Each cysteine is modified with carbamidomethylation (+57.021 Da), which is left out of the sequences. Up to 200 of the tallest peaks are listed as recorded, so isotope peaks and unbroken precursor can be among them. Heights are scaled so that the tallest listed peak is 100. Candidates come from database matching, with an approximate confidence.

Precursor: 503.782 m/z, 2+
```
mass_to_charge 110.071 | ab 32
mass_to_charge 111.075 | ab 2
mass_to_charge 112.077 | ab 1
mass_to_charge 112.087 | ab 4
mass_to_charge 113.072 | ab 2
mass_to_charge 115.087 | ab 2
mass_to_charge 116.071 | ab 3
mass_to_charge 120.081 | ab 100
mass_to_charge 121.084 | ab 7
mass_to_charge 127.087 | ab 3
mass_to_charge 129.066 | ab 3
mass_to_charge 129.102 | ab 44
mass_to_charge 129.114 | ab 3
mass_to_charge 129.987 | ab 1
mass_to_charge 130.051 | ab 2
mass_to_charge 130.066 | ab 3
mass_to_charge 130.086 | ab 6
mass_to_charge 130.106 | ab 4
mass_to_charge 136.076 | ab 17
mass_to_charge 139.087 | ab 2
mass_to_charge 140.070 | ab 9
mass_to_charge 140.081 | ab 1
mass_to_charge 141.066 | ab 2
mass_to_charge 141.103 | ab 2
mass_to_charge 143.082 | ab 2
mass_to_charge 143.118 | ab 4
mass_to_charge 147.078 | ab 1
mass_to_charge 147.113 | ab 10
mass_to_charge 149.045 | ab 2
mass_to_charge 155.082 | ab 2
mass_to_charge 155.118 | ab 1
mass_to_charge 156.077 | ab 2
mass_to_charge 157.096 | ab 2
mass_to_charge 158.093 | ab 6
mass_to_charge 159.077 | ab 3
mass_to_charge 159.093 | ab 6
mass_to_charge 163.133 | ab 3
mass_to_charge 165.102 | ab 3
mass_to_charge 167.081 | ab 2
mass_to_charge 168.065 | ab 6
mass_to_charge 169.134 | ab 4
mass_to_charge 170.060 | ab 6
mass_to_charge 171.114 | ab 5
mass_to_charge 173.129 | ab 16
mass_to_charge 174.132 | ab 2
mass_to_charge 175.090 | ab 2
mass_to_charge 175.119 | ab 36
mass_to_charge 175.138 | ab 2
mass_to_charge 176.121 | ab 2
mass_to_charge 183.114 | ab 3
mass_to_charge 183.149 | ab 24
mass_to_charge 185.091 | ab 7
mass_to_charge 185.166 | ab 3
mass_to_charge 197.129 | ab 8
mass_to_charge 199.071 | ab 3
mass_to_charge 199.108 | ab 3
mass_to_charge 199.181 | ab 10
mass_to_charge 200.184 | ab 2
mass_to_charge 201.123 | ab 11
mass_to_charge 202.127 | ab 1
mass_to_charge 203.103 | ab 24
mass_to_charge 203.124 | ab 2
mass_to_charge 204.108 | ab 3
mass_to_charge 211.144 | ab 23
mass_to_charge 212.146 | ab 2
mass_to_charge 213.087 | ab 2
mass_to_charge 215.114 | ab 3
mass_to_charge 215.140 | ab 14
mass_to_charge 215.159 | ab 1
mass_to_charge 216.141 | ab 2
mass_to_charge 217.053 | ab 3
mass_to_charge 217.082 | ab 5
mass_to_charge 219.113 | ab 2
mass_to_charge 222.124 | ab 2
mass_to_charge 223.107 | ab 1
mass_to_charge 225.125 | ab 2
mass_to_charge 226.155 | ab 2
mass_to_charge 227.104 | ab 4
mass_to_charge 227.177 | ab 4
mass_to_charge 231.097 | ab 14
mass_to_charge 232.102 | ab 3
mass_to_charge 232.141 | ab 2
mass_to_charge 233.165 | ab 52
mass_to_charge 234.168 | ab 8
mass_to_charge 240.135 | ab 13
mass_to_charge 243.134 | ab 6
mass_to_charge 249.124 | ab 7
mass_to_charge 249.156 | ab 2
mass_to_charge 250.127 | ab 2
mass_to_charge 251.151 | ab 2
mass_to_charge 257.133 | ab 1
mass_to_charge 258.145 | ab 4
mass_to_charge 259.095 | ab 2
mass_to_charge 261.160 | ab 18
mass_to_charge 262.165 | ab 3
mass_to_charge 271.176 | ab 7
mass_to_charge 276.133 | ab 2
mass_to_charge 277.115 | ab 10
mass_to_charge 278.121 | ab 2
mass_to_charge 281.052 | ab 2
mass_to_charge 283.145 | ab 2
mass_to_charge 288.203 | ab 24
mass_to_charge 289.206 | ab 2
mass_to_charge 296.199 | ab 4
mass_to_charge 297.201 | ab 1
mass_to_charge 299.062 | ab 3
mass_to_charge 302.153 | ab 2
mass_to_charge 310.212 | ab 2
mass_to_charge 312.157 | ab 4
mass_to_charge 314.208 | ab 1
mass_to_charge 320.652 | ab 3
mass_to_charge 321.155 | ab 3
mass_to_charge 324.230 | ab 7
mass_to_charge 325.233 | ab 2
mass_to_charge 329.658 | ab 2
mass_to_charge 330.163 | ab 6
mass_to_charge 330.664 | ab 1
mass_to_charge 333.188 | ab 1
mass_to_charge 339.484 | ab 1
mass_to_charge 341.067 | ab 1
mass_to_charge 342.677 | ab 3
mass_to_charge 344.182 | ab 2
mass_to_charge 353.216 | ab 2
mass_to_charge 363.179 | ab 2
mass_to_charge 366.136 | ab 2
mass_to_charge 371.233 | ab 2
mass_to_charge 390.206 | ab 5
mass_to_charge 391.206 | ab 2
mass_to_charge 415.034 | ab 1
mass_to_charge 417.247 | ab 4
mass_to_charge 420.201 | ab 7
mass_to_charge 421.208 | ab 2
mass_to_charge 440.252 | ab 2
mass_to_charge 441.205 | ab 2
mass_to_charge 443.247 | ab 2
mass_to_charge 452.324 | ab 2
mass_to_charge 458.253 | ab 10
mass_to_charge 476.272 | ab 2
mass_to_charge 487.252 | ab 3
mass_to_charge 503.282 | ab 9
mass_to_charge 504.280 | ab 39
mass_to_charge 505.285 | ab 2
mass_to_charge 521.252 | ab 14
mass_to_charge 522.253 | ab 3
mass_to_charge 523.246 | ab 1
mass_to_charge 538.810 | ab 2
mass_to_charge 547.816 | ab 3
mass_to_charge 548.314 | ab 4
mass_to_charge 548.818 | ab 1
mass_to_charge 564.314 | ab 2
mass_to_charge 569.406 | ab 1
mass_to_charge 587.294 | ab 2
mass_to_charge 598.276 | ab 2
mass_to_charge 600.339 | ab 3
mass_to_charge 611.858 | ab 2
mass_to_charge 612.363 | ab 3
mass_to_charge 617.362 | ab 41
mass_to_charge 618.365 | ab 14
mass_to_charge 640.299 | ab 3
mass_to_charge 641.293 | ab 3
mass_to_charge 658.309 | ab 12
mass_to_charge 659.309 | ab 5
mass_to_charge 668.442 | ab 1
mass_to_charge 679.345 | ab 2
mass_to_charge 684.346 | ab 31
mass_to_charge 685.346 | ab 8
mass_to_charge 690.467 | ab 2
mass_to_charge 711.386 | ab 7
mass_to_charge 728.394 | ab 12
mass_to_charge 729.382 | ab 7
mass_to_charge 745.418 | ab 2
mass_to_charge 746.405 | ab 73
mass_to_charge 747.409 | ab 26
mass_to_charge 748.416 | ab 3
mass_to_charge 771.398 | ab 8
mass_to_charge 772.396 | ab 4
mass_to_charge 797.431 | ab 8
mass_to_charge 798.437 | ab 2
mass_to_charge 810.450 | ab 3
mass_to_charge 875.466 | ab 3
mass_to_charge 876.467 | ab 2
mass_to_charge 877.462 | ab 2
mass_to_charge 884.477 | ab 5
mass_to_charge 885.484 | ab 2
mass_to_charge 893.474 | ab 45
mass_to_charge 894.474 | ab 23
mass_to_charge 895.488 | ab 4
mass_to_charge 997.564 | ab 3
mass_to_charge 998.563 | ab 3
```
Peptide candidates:
1) IFELSELR, probability 0.99
PTMs: none
Monoisotopic mass: 1005.5495 Da
Cleavages seen: 6 of 7
Source protein: Homer protein homolog 1 (HOMER1, G1SXP5)
Taxon: Oryctolagus cuniculus
Neutral mass: 1005.549 Da
Order not shown by the fragments: L4-S5
Peak annotations: imm R-17 = 112.09, imm F = 120.08, imm F isotope = 121.08, imm R = 129.11, y1-17 = 158.09, LS-28 internal = 173.13, LS-28 internal isotope = 174.13, y1 = 175.12, y1 isotope = 176.12, LS-18 internal = 183.11, SE-18 internal = 199.07, LS internal = 201.12, LS internal isotope = 202.13, EL-28 internal = 215.14, EL-28 internal isotope = 216.14, SE internal = 217.08, EL-18 internal = 225.13, a2 = 233.17, a2 isotope = 234.17, EL internal = 243.13, b2 = 261.16, b2 isotope = 262.17, y2-17 = 271.18, y2 = 288.20, y2 isotope = 289.21, b3 = 390.21, b3 isotope = 391.21, y3 = 417.25, y4-17 = 487.25, y5-17 = 600.34, y5 = 617.36, y5 isotope = 618.37, y6-18 = 728.39, y6-17 = 729.38, y6 = 746.41, y6 isotope = 747.41, y6 2nd isotope = 748.42, y7-18 = 875.47, y7-18 isotope = 876.47, y7 = 893.47, y7 isotope = 894.47
Probably mixed in: TEILSLEKPLLLHTGMGR, charge 4, m/z 502.79; its peaks: b2 = 231.10, y2 = 232.14, b3 = 344.18, y3 = 363.18, y4 = 420.20, y5 = 521.25, y6 = 658.31, y7 = 771.40, y8 = 884.48, y9 = 997.56

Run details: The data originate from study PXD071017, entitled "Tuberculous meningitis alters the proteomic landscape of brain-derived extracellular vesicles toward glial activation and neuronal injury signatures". organism=Oryctolagus cuniculus. Sample details: material: brain-derived extracellular vesicles. Peptides were produced with trypsin as the protease. The instrument used was Orbitrap Exploris 240.